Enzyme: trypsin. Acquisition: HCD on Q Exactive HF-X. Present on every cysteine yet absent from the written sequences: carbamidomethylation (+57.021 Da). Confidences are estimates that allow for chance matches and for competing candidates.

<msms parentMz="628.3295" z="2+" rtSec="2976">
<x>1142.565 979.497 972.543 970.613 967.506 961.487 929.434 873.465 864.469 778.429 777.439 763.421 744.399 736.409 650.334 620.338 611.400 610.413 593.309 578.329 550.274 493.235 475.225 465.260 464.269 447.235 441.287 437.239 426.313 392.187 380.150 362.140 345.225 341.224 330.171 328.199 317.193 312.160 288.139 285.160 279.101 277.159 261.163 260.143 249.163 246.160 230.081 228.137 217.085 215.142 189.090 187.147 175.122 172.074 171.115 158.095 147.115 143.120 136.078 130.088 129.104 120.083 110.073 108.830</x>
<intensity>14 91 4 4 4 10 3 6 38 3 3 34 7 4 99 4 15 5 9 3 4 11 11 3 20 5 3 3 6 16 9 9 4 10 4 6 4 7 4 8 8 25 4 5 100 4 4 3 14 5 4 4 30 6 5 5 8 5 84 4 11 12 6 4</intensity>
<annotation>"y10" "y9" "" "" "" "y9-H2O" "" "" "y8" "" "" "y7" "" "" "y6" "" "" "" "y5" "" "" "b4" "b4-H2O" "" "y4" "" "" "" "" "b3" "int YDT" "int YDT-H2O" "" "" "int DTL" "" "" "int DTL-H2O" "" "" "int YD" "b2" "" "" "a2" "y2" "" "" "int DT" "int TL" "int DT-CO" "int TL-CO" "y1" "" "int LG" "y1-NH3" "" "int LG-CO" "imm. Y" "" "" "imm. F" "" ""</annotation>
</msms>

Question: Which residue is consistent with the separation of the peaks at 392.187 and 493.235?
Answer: The spacing of 101.048 matches threonine (T), whose residue mass is 101.048.

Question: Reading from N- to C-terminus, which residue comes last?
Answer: Arginine (R)

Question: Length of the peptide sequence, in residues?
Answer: Residues: 11.

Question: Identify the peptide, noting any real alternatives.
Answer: LYDTLGEFAAR
Estimated confidence: firm
Not ruled out: none

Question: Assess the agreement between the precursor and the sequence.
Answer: The calculated value is m/z 628.3195, and the resulting error is +15.9 ppm.

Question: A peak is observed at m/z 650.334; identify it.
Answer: The peak at m/z 650.334 is the ion y6, which here means the last 6 residues (GEFAAR), charge 1+.

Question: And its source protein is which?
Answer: RNA polymerase subunit sigma-70 (deoR, A0A1D2LIC1, Brochothrix thermosphacta), residues 90 to 100.

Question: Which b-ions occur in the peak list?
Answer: b2, b3 and b4.